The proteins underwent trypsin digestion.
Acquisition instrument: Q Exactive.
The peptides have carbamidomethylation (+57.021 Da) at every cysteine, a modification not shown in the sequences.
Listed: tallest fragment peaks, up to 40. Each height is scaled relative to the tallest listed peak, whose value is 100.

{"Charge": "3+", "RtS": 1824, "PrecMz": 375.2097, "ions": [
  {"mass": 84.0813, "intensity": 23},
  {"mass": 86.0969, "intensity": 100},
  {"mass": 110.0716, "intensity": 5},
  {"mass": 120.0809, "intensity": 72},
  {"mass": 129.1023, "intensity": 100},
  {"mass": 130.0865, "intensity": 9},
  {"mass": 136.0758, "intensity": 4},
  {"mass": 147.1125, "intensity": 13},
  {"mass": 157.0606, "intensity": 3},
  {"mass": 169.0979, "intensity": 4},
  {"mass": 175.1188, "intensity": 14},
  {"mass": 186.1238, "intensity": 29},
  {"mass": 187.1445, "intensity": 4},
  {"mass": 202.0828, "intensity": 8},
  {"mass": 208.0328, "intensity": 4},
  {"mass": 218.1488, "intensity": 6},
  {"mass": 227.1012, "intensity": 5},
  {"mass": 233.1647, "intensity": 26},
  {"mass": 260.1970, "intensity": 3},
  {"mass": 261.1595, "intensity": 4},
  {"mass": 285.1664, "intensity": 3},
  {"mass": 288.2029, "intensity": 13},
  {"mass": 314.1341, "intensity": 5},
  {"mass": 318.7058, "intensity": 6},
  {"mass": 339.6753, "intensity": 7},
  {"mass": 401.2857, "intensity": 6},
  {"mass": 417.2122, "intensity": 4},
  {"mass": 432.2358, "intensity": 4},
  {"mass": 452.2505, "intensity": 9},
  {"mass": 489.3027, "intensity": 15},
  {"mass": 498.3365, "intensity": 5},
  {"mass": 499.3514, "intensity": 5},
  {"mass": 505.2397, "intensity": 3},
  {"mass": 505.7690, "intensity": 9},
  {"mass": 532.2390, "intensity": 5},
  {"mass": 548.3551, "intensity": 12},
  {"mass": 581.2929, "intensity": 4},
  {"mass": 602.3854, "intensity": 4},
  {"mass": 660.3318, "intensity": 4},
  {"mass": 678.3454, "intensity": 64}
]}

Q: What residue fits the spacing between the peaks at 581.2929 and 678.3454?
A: A gap of 97.0525 fits proline (P), residue mass 97.0528.

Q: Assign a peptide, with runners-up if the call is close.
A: LFGKPESFAK
Estimated probability: 0.99

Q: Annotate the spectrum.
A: 84.0813 = imm. K-NH3; 86.0969 = imm. L/I; 120.0809 = imm. F; 129.1023 = y1-H2O; 130.0865 = y1-NH3; 147.1125 = y1; 186.1238 = internal GK; 218.1488 = y2; 227.1012 = internal PE; 233.1647 = a2; 261.1595 = b2; 314.1341 = internal PES; 339.6753 = y6^2; 432.2358 = y8^2; 452.2505 = y4; 505.7690 = y9^2; 532.2390 = internal PESFA; 581.2929 = y5; 660.3318 = y6-H2O; 678.3454 = y6

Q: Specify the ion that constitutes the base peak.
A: m/z: 86.0969 | Ion: imm. L/I | Description: the immonium ion of leucine or isoleucine

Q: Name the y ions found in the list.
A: y1, y2, y4, y5, y6, y8 and y9.

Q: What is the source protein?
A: Formate-dependent phosphoribosylglycinamide formyltransferase (purT, A0ABM6NP09, Burkholderia cepacia), residues 362 to 371; number of other genes with the same peptide: 1.